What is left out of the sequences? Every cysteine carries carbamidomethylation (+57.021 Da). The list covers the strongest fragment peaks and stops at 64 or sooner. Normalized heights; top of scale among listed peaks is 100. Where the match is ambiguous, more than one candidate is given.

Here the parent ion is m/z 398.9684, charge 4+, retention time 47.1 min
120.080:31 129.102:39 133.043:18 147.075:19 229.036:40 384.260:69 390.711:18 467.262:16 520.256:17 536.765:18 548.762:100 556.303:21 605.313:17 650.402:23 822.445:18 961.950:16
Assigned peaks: [(120.080, "immonium F"), (133.043, "immonium C(cam)"), (384.260, "b4"), (520.256, "y9++"), (548.762, "y10++"), (605.313, "y11++"), (650.402, "y5"), (822.445, "y7")]
Proposed peptide: KGVVLGGCGDKSIRF
Confidence: high, 90%
Modified residues: only the fixed ones | Intensity explained: 61% | Cleavages seen: 5 of 14 | Protein match: 4-aminobutyrate aminotransferase, mitochondrial (ABAT, P80404) | Protein positions: 460-474 | Species: Homo sapiens | Observed mass: 1591.844 Da | Order not shown by the fragments: K1-V4, G7-C8, G9-D10, K11-F15

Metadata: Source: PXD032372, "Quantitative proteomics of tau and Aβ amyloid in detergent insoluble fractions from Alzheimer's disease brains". Source species: Homo sapiens. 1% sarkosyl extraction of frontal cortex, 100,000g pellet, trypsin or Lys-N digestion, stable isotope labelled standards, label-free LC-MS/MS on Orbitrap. Conditions of this sample: material: frontal cortex; clinical group: Alzheimer's disease. Proteins were digested with Lys-N. Spectra from Orbitrap Eclipse, fragmentation method HCD.